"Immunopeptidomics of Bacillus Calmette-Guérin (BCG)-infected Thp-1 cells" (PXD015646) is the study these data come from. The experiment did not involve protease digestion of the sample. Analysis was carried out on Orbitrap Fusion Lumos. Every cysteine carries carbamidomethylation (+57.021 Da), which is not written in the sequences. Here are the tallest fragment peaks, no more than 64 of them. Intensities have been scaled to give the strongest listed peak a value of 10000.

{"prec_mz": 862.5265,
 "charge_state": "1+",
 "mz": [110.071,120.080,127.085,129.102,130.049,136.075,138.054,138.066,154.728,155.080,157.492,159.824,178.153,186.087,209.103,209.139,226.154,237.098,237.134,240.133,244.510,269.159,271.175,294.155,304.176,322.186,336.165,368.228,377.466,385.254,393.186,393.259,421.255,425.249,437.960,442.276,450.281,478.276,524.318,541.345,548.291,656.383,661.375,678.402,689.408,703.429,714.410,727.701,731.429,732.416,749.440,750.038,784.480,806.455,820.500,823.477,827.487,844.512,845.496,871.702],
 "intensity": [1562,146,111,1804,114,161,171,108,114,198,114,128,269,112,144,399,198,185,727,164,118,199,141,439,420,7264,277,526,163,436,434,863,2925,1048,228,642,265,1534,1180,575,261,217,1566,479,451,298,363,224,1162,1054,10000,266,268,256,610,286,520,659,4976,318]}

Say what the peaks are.
385.254 is y(3)+; 442.276 is y(4)+; 541.345 is y(5)+; 678.402 is y(6)+; 749.440 is y(7)+; 322.186 is b(3)+; 421.255 is b(4)+; 478.276 is b(5)+; 731.429 is b(7)+; 425.249 is y(4)-NH3+; 524.318 is y(5)-NH3+; 661.375 is y(6)-NH3+; 732.416 is y(7)-NH3+; 393.259 is a(4)+; 450.281 is a(5)+; 703.429 is a(7)+; 844.512 is parent-H2O+; 845.496 is parent-NH3+; 127.085 is internal-GP-CO; 155.080 is internal-GP; 209.103 is internal-AH; 209.139 is internal-HV-CO; 237.134 is internal-HV; 294.155 is internal-HVG; 110.071 is imm H

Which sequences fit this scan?
1. LAHVGPRL - high

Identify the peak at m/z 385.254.
The ion observed at m/z 385.254 is y(3)+. It represents the last 3 residues (PRL), charge 1+.